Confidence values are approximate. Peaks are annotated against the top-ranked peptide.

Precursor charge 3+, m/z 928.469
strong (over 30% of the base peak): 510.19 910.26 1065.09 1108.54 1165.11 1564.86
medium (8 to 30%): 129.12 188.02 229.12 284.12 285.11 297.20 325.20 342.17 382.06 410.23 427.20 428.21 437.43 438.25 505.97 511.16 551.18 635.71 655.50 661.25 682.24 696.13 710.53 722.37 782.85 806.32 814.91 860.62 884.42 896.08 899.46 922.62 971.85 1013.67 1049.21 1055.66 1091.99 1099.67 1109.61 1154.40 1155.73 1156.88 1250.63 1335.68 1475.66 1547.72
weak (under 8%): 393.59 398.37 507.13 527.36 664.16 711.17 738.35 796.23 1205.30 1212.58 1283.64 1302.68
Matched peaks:
y2	284.12
y4	510.19
y6	682.24
y10	1154.40
y11	1283.64
y14	1564.86
y14(2+)	782.85
y17(2+)	971.85
y19(2+)	1065.09
y19(3+)	710.53
y20(2+)	1108.54
y21(2+)	1165.11
y22(3+)	814.91
y25(2+)	1335.68
b3	285.11
b4	342.17
b7	655.50
y1-H2O	129.12
y6-H2O	664.16
y14-NH3	1547.72
y20-H2O(2+)	1099.67
y22-H2O(2+)	1212.58
b4-NH3	325.20
b5-NH3	438.25
b16-H2O(2+)	806.32
a5	427.20
parent-H2O(3+)	922.62
y4+i	511.16
Candidate: LGNGLLSGEYSKPALEKDNDTAPEHK [confident, 99%]
Chemical formula: C120H191N33O43
Monoisotopic mass: 2782.3774 Da
Matched intensity: 61%
Bond coverage: 13 of 25
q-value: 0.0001
Neutral mass: 2782.385 Da
Residues the ladder does not order: G2-N3, G8-E9, Y10-K12, P13-L15, K17-D20, T21-A22, P23-E24, H25-K26

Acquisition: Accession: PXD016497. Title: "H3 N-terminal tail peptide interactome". The sample analysed here came from Xenopus laevis. Experimental condition: material: egg extract; extract: biotinylated H3.3 N-terminal tail peptide pull-down, streptavidin beads. Proteins were cut into peptides with trypsin. Acquired on Orbitrap Fusion with HCD. Fragment masses are of low resolution, good to about 0.5 m/z.